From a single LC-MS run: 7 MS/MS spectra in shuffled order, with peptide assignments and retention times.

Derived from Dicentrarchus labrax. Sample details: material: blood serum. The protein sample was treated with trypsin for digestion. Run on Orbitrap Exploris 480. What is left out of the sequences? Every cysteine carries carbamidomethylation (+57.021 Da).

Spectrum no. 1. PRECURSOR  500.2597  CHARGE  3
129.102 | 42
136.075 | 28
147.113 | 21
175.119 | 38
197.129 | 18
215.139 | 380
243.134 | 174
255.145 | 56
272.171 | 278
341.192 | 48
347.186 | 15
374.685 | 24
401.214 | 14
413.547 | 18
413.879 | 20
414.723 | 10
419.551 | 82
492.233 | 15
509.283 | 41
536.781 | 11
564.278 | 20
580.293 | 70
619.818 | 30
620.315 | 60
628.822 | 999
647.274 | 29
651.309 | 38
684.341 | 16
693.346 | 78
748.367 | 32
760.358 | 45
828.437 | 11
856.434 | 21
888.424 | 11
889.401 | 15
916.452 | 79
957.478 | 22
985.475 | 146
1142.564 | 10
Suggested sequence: LEPSRPAPSYEPR
P(correct): 99%
Annotated peaks: 136.075 immonium Y, 175.119 y1+, 215.139 a2+, 243.134 b2+, 255.145 y2-NH3+, 272.171 y2+, 341.192 int. PSR, 374.685 y6++, 401.214 y3+, 419.551 y11+++, 509.283 int. PSRPA, 536.781 y9++, 564.278 y4+, 580.293 y10++, 619.818 y11-H2O++, 620.315 y11-NH3++, 628.822 y11++, 651.309 y5+, 684.341 y12-H2O++, 693.346 y12++, 748.367 y6+, 916.452 y8+, 1142.564 y10-NH3+
Recorded at 25.9 min

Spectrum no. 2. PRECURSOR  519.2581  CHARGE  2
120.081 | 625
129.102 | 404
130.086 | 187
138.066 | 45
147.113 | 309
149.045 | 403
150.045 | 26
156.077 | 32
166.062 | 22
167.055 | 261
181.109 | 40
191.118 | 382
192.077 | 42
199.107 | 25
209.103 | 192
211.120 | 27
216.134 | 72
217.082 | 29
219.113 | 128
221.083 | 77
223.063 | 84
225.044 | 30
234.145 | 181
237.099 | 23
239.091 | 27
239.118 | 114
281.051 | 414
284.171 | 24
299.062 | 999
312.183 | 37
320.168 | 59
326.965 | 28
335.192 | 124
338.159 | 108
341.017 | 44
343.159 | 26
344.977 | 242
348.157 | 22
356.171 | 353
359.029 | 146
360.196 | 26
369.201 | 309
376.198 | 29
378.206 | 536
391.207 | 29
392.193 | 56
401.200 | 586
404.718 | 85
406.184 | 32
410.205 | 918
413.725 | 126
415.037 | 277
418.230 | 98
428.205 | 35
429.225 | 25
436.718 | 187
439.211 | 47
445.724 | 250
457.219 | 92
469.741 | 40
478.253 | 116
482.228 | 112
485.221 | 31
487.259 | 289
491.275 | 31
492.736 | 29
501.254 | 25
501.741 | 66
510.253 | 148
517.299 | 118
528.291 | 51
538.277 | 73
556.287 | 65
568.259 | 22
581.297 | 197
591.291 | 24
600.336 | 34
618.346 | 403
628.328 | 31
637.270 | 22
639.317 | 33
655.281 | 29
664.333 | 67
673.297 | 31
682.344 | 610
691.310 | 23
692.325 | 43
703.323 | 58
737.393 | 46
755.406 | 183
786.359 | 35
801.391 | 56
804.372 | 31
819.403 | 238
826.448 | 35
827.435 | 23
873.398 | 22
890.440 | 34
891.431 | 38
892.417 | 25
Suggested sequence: FAHTVM(+15.99)TSK
P(correct): 99%
Annotated peaks: 120.081 immonium F, 129.102 y1-H2O+, 130.086 y1-NH3+, 147.113 y1+, 181.109 int. AH-CO, 191.118 a2+, 209.103 int. AH, 216.134 y2-H2O+, 219.113 b2+, 234.145 y2+, 335.192 y3+, 338.159 b3-H2O+, 343.159 b6-H2O++, 348.157 int. TVM(+15.99), 356.171 b3+, 378.206 y7-CH4SO++, 401.200 y7-H2O++, 410.205 y7++, 413.725 y8-CH4SO++, 418.230 y4-CH4SO+, 429.225 a4+, 436.718 y8-H2O++, 439.211 b4-H2O+, 445.724 y8++, 457.219 b4+, 482.228 y4+, 485.221 int. HTVM(+15.99), 487.259 parent-CH4SO++, 510.253 parent-H2O++, 517.299 y5-CH4SO+, 528.291 a5+, 538.277 b5-H2O+, 556.287 b5+, 581.297 y5+, 618.346 y6-CH4SO+, 664.333 y6-H2O+, 682.344 y6+, 703.323 b6+, 755.406 y7-CH4SO+, 786.359 b7-H2O+, 801.391 y7-H2O+, 804.372 b7+, 819.403 y7+, 873.398 b8-H2O+, 890.440 y8+
Recorded at 15.2 min

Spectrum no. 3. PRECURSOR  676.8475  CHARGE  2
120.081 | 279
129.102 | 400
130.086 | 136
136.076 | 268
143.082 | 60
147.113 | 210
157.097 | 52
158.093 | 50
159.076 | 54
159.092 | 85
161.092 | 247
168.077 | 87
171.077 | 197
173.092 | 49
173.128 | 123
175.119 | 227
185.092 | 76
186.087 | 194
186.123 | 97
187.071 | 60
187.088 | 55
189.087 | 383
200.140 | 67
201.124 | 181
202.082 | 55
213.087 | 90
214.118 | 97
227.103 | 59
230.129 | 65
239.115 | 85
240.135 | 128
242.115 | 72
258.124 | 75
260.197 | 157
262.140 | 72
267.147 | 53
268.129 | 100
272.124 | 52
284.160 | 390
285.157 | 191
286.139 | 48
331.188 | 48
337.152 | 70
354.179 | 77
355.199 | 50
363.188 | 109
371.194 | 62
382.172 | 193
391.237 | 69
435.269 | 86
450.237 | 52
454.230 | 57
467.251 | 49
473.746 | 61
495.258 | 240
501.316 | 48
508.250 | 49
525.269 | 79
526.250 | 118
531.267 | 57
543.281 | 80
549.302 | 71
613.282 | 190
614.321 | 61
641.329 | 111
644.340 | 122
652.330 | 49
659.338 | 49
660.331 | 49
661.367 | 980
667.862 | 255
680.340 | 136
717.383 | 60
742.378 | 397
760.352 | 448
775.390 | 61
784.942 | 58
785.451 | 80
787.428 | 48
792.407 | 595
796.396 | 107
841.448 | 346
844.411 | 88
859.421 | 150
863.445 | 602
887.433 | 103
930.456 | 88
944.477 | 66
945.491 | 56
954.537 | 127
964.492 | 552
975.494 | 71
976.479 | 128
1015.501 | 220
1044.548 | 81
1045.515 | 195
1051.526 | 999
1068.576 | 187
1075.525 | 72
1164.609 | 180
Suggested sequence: TSLSTAMPEFIR
P(correct): 99%
Annotated peaks: 120.081 immonium F, 158.093 y1-NH3+, 161.092 a2+, 171.077 b2-H2O+, 173.092 int. TA, 173.128 int. SL-CO, 175.119 y1+, 189.087 b2+, 201.124 int. SL, 227.103 int. PE, 284.160 b3-H2O+, 371.194 b4-H2O+, 435.269 y3+, 473.746 y8-H2O++, 543.281 b6-H2O+, 644.340 y5-NH3+, 661.367 y5+, 792.407 y6+, 863.445 y7+, 964.492 y8+, 1051.526 y9+, 1164.609 y10+
Further peaks fit a co-eluting peptide: QGVNLVTSYMLK, 2+, precursor 676.87. Ions: 147.113 y1+, 186.087 b2+, 260.197 y2+, 285.157 b3+, 391.237 y3+, 641.329 y5+, 742.378 y6+, 841.448 y7+, 954.537 y8+, 1068.576 y9+
Recorded at 70.0 min

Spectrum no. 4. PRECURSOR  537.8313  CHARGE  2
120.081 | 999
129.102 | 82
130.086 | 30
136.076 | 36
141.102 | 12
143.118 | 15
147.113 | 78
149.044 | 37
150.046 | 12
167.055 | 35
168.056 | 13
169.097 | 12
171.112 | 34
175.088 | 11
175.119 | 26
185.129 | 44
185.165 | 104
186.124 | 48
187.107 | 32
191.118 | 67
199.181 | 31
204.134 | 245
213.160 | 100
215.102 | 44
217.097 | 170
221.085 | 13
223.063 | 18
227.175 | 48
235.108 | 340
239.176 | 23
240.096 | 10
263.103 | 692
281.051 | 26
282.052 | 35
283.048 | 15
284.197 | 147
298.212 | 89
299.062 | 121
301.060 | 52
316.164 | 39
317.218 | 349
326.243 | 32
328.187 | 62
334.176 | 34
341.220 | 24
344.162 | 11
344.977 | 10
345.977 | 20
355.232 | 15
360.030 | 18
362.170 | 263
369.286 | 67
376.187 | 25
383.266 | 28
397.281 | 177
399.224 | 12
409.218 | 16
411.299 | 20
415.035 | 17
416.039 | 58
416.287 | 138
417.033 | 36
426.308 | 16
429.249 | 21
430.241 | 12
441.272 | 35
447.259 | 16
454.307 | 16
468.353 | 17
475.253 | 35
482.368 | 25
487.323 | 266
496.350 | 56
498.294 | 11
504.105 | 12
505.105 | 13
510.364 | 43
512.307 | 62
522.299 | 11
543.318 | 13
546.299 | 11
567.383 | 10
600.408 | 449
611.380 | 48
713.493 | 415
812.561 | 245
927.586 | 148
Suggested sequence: FDVLLAVLGK
P(correct): 99%
Annotated peaks: 120.081 immonium F, 129.102 y1-H2O+, 130.086 y1-NH3+, 143.118 int. AV-CO, 147.113 y1+, 171.112 int. AV, 185.129 int. LA, 185.165 int. VL-CO, 186.124 y2-H2O+, 187.107 y2-NH3+, 199.181 int. LL-CO, 204.134 y2+, 213.160 int. VL, 215.102 int. DV, 227.175 int. LL, 235.108 a2+, 263.103 b2+, 284.197 int. LAV, 298.212 int. LLA, 317.218 y3+, 326.243 int. VLL, 328.187 int. DVL, 334.176 a3+, 341.220 int. AVLG, 344.162 b3-H2O+, 362.170 b3+, 397.281 int. VLLA, 416.287 y4+, 441.272 int. DVLL, 447.259 a4+, 475.253 b4+, 487.323 y5+, 600.408 y6+, 713.493 y7+, 812.561 y8+, 927.586 y9+
Recorded at 97.1 min

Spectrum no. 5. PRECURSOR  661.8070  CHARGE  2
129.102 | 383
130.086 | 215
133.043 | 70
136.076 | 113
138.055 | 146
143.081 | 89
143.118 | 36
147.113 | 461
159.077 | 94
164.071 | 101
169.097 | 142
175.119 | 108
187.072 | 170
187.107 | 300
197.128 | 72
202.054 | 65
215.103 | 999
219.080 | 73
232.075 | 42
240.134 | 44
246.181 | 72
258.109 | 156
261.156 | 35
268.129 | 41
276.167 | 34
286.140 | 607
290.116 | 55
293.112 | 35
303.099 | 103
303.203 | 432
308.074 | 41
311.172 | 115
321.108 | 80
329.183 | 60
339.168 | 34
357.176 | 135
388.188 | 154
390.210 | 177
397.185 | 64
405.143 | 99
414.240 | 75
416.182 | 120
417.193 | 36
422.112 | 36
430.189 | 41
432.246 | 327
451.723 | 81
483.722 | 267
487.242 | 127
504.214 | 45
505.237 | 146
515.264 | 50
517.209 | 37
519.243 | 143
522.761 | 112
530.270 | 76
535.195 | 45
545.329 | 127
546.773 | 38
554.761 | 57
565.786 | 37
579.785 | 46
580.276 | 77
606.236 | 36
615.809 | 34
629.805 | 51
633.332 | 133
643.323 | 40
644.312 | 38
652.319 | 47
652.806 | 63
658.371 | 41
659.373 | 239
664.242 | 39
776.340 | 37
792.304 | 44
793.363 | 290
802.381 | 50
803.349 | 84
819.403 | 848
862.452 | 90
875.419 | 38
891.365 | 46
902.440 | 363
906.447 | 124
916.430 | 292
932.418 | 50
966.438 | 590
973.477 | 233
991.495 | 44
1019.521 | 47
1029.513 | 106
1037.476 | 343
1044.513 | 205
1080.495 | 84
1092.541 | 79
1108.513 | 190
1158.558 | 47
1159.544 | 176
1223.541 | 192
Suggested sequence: VDAAM(+15.99)CNIEGVK
P(correct): 99%
Annotated peaks: 129.102 y1-H2O+, 130.086 y1-NH3+, 133.043 immonium C(cam), 143.081 int. AA, 147.113 y1+, 159.077 int. DA-CO, 187.072 int. DA, 187.107 a2+, 215.103 b2+, 219.080 int. AM(+15.99), 246.181 y2+, 258.109 int. DAA, 268.129 b3-H2O+, 286.140 b3+, 290.116 int. AAM(+15.99), 303.203 y3+, 308.074 int. M(+15.99)C, 329.183 a4+, 339.168 b4-H2O+, 357.176 b4+, 405.143 int. DAAM(+15.99), 432.246 y4+, 451.723 y8-CH4SO++, 483.722 y8++, 487.242 y9-CH4SO++, 504.214 b5+, 517.209 int. CNIE, 519.243 y9++, 522.761 y10-CH4SO++, 545.329 y5+, 554.761 y10++, 629.805 parent-CH4SO++, 652.806 parent-H2O++, 659.373 y6+, 664.242 b6+, 802.381 y7-NH3+, 819.403 y7+, 891.365 b8+, 902.440 y8-CH4SO+, 966.438 y8+, 973.477 y9-CH4SO+, 1037.476 y9+, 1044.513 y10-CH4SO+, 1108.513 y10+, 1159.544 y11-CH4SO+, 1223.541 y11+
Recorded at 30.0 min

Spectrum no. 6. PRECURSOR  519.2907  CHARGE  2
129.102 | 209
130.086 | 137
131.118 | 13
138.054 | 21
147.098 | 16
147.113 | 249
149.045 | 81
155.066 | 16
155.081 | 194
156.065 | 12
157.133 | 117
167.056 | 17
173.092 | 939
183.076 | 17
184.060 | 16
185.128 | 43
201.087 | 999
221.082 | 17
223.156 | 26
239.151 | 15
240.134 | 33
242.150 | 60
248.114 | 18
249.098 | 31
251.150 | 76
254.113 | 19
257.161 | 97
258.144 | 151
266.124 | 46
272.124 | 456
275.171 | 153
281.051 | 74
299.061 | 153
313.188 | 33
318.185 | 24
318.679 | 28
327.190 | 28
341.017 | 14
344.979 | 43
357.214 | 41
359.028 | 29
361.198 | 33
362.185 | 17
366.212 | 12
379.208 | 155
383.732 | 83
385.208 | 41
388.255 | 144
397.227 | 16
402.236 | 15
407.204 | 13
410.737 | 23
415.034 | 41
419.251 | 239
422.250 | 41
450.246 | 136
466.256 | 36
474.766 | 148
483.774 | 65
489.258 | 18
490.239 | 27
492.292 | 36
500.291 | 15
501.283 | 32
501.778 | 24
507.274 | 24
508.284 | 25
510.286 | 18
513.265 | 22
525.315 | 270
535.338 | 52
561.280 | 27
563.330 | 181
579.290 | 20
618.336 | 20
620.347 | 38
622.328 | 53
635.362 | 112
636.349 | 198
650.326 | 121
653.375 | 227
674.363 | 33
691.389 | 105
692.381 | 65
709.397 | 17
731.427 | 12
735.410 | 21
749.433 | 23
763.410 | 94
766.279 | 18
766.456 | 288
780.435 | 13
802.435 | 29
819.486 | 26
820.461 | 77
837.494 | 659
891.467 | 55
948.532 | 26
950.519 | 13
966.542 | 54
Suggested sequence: AEALQHIQK
P(correct): 99%
Annotated peaks: 129.102 y1-H2O+, 130.086 y1-NH3+, 147.113 y1+, 157.133 int. AL-CO, 173.092 a2+, 183.076 b2-H2O+, 185.128 int. AL, 201.087 b2+, 223.156 int. HI-CO, 242.150 int. LQ, 251.150 int. HI, 254.113 b3-H2O+, 257.161 y2-H2O+, 258.144 y2-NH3+, 266.124 int. QH, 272.124 b3+, 275.171 y2+, 313.188 int. ALQ, 318.679 y5-NH3++, 327.190 y5++, 357.214 a4+, 379.208 int. LQH, 383.732 y6++, 385.208 b4+, 388.255 y3+, 410.737 y7-NH3++, 419.251 y7++, 450.246 int. ALQH, 474.766 y8-H2O++, 483.774 y8++, 492.292 int. LQHI, 508.284 y4-NH3+, 510.286 parent-H2O++, 513.265 b5+, 525.315 y4+, 622.328 a6+, 636.349 y5-NH3+, 650.326 b6+, 653.375 y5+, 735.410 a7+, 749.433 y6-NH3+, 763.410 b7+, 766.456 y6+, 820.461 y7-NH3+, 837.494 y7+, 891.467 b8+, 948.532 y8-H2O+, 966.542 y8+
Recorded at 18.0 min

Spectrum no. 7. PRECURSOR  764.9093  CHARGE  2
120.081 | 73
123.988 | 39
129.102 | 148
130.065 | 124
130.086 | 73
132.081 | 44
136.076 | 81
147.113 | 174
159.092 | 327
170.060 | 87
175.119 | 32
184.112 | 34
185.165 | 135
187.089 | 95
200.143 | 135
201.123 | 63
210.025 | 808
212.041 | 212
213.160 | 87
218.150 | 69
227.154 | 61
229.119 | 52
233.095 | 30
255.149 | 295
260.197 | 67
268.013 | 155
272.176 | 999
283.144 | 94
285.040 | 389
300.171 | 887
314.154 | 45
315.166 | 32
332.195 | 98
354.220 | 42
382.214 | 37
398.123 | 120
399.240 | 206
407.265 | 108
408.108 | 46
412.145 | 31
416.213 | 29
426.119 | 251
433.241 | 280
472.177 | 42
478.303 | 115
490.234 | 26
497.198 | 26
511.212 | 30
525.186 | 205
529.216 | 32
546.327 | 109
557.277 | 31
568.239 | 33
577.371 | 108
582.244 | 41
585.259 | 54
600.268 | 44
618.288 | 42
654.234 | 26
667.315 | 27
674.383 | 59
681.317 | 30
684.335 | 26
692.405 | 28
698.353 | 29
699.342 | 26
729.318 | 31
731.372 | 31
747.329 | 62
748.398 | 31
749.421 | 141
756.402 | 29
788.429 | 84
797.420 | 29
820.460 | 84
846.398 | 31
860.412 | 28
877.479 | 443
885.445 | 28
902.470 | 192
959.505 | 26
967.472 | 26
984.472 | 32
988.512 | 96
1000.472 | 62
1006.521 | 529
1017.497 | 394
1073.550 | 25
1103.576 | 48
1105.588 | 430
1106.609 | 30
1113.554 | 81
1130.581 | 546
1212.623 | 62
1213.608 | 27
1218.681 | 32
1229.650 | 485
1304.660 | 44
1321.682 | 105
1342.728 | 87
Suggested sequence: WLVLDNNQITNAK
P(correct): 99%
Annotated peaks: 129.102 y1-H2O+, 130.086 y1-NH3+, 147.113 y1+, 159.092 immonium W, 185.165 int. LV-CO, 201.123 y2-NH3+, 213.160 int. LV, 218.150 y2+, 229.119 int. LD, 272.176 a2+, 300.171 b2+, 315.166 y3-NH3+, 332.195 y3+, 399.240 b3+, 416.213 y4-NH3+, 433.241 y4+, 472.177 int. DNNQ, 546.327 y5+, 557.277 y10-NH3++, 674.383 y6+, 756.402 parent-NH3++, 788.429 y7+, 885.445 y8-NH3+, 902.470 y8+, 1000.472 y9-NH3+, 1017.497 y9+, 1113.554 y10-NH3+, 1130.581 y10+, 1212.623 y11-NH3+, 1229.650 y11+, 1342.728 y12+
Recorded at 67.4 min